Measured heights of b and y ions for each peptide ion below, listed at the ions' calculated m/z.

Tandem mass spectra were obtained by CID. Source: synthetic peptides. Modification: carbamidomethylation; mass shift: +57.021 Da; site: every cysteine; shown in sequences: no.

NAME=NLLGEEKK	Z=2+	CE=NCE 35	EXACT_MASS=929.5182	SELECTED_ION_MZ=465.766
[147.113, 500](y1) [228.134, 3000](b2) [275.208, 2400](y2) [341.218, 2800](b3) [352.203, 600](y6++) [392.714, 100](b7++) [398.240, 300](b4) [404.250, 1000](y3) [408.745, 1500](y7++) [527.282, 100](b5)
[533.293, 600](y4) [590.314, 10000](y5) [656.325, 1100](b6) [703.398, 5801](y6) [784.420, 500](b7)

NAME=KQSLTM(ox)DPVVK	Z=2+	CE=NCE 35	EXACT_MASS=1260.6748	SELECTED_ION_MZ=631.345
[246.181, 800](y2) [257.161, 200](b2) [403.210, 200](y7++) [442.302, 10000](y4) [457.277, 300](b4) [459.752, 200](y8++) [503.268, 200](y9++) [508.758, 500](b9++) [557.329, 1700](y5) [558.325, 3501](b5)
[567.297, 1000](y10++) [704.365, 500](y6) [705.360, 300](b6) [805.412, 1100](y7) [820.387, 8599](b7) [917.440, 100](b8) [918.496, 600](y8) [1005.529, 2700](y9) [1016.508, 1200](b9) [1115.577, 1500](b10)
[1133.587, 1200](y10)

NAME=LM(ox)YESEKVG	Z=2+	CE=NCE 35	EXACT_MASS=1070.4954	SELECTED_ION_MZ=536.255
[175.108, 500](y2) [261.127, 2800](b2) [303.203, 700](y3) [406.195, 300](y7++) [424.190, 800](b3) [432.245, 400](y4) [449.205, 1000](b7++) [479.713, 900](y8++) [498.739, 7300](b8++) [519.277, 2000](y5)
[553.233, 900](b4) [640.265, 200](b5) [648.320, 1300](y6) [769.307, 1300](b6) [811.383, 10000](y7) [897.402, 3301](b7) [958.419, 400](y8)

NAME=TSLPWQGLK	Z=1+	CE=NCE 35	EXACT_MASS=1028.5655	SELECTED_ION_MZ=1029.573
[317.218, 100](y3) [445.277, 600](y4) [631.356, 500](y5) [713.362, 300](b6) [728.409, 10000](y6) [770.383, 300](b7) [841.493, 1700](y7) [883.467, 400](b8) [928.525, 200](y8)

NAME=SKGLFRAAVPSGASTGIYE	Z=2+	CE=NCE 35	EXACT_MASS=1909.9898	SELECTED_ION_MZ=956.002
[311.124, 200](y2) [465.780, 100](b9++) [582.277, 200](y5) [669.309, 200](y6) [689.409, 300](b6) [715.891, 500](b15++) [744.402, 600](b16++) [760.446, 200](b7) [797.368, 200](y8) [800.944, 3899](b17++)
[831.484, 1100](b8) [882.476, 3101](b18++) [884.400, 100](y9) [912.486, 100](y18++) [930.552, 10000](b9) [981.452, 5898](y10) [1027.605, 200](b10) [1080.521, 700](y11) [1114.637, 200](b11) [1171.658, 200](b12)
[1222.595, 100](y13) [1242.695, 900](b13) [1329.727, 300](b14) [1378.696, 200](y14) [1430.775, 200](b15) [1487.797, 100](b16) [1525.765, 200](y15) [1600.881, 200](b17) [1695.870, 200](y17)